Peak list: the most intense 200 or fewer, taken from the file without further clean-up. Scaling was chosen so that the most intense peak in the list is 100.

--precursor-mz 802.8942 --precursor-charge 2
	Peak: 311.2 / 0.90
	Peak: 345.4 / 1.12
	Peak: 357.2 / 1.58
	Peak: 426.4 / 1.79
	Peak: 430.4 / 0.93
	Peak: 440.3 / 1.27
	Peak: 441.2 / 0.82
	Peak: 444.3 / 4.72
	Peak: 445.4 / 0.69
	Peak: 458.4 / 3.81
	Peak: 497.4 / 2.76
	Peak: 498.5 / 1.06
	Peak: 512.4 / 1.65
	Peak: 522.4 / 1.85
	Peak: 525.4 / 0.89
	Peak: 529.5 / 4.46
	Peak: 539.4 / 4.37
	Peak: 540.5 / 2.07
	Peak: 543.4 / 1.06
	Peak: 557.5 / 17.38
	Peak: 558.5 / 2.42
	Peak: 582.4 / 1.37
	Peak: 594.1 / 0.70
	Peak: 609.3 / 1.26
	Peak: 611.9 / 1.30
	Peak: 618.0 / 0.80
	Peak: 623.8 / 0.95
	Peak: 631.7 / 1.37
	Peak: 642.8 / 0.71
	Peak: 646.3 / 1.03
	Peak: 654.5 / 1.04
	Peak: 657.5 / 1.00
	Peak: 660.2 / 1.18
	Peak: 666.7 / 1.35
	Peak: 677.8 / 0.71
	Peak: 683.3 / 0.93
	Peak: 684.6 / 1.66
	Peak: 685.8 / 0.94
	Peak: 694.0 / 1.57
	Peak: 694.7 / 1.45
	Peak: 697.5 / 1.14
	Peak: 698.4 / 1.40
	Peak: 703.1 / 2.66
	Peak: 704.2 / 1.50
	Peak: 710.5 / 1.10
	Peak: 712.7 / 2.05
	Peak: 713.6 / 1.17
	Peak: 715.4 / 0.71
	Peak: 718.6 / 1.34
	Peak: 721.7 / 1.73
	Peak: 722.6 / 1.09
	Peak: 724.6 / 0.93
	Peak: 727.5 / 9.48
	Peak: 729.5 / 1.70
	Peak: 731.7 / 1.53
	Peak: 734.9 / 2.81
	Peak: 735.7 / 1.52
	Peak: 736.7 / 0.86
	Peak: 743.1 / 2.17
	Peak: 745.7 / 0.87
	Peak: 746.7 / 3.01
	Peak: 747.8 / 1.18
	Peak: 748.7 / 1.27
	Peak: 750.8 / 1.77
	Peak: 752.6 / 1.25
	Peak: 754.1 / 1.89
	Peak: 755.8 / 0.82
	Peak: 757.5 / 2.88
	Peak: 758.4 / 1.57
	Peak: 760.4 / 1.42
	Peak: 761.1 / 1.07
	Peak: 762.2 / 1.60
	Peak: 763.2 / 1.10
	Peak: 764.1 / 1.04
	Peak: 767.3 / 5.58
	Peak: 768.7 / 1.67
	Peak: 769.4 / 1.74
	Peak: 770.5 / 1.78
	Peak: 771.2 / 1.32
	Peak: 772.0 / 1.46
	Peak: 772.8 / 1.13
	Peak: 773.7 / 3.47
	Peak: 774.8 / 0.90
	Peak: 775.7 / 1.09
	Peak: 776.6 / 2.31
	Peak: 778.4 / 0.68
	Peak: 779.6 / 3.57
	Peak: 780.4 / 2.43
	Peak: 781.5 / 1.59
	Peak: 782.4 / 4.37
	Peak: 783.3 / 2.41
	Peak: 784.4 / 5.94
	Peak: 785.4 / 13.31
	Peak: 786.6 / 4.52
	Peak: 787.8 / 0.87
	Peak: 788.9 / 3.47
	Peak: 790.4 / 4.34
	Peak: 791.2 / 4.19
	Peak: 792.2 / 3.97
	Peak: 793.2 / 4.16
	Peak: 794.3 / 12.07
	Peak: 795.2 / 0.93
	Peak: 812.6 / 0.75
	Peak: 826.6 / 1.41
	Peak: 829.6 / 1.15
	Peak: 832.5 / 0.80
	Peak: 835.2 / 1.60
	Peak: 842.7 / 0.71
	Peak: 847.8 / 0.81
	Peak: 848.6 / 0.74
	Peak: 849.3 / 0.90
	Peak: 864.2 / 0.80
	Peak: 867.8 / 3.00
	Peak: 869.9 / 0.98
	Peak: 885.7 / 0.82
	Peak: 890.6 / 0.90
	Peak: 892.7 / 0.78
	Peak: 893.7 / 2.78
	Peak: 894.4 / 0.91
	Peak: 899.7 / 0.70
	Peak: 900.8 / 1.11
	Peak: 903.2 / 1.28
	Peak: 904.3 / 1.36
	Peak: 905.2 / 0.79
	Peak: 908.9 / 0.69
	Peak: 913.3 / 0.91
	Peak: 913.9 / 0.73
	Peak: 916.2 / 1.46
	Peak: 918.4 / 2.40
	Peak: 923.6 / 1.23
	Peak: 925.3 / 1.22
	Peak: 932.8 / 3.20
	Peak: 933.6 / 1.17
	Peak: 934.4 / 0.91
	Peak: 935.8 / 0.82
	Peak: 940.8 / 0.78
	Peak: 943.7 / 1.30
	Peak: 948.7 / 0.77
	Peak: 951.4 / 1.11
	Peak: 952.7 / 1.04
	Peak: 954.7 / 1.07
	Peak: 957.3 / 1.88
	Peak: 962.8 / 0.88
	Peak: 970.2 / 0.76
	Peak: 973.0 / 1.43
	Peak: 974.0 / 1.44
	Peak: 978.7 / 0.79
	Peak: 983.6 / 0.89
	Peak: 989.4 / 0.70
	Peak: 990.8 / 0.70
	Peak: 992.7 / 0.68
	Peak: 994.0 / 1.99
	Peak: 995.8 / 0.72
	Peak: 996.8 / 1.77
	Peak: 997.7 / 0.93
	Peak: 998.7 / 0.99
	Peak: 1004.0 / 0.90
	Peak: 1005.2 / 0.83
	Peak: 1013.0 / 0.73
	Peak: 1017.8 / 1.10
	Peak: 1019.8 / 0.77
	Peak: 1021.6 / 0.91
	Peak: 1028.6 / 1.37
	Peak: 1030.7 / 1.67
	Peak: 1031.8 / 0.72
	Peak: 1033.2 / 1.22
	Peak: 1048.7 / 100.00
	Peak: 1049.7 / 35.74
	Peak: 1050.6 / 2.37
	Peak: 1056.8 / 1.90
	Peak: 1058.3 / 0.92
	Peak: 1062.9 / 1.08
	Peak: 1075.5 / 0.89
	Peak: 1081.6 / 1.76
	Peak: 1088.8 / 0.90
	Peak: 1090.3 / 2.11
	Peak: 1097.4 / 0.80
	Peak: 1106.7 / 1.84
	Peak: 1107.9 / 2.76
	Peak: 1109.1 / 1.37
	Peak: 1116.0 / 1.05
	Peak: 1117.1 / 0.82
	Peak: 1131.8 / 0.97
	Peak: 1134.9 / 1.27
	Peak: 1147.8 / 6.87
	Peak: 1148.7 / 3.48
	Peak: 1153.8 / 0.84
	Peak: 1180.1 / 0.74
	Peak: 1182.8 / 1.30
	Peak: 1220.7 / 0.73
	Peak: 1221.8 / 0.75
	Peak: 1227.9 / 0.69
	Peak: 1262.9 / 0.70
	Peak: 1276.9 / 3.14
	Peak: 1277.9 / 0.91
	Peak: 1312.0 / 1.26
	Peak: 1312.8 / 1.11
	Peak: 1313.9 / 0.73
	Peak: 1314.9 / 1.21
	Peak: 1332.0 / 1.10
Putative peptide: ISQEVPGDGLGEEFK (very high)
Elemental formula: C70H109N17O26
Calculated monoisotopic mass: 1603.7730 Da
Mass error: +0.5 ppm
Share of listed intensity explained: 42%
Protein: 40S ribosomal protein S6 (SELMODRAFT_172795, D8RMS7)
Position in protein: 32-46
Neutral mass: 1603.774 Da
Stretches of unproven order: P6-D8, G9-K15
Ion assignments:
458.4,b(4)
529.5,a(5)
539.4,b(5)-18
557.5,b(5)
558.5,b(5) iso1
703.1,y(13)(2+)
746.7,y(14)(2+)
779.6,y(7)
794.3,parent-18(2+)
1048.7,y(10)
1049.7,y(10) iso1
1147.8,y(11)
1148.7,y(11) iso1
1276.9,y(12)
1277.9,y(12) iso1

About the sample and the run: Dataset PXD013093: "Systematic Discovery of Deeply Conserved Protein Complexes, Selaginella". The sample was prepared from Selaginella moellendorffii. Enzyme: trypsin. The instrument used was Orbitrap Fusion Lumos. Fragment m/z values are accurate only to about 0.5.